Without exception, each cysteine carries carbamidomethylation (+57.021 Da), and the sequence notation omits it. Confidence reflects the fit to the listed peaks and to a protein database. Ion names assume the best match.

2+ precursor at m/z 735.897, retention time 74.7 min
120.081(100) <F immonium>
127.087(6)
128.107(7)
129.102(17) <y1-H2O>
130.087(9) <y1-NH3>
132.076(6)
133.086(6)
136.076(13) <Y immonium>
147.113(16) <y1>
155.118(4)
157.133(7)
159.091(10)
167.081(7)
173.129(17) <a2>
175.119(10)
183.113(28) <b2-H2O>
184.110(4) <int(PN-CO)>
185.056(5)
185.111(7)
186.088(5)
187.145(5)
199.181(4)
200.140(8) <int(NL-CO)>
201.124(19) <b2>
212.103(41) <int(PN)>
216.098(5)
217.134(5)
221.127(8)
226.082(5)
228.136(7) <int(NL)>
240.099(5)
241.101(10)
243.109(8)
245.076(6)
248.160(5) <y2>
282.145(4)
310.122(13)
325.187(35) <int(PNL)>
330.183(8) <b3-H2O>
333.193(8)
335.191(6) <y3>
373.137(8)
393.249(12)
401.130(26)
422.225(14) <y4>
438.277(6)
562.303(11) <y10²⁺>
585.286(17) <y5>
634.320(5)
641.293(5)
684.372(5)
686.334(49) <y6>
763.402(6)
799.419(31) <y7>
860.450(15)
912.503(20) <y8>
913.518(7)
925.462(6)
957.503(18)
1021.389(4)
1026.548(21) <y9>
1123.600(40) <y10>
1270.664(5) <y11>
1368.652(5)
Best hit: VTFPNLITYSSTK
Probability: 99%
Also possible: nothing close
Molecular formula: C68H107N15O21
Calculated monoisotopic mass: 1469.7766 Da
Matched intensity: 65%
Bond coverage: 11 of 12
Source protein: Carbonyl reductase [NADPH] 2 (Cbr2, P08074)
Protein's organism: Mus musculus
Residues the ladder does not order: V1-T2

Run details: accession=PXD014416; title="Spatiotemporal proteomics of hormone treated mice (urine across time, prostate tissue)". The biological source of the sample is Mus musculus. Recorded for this sample: material: prostate; treatment: untreated; time: 8 weeks. The peptides come from proteins digested with trypsin. The instrument in this experiment was Q Exactive; ions were fragmented by HCD.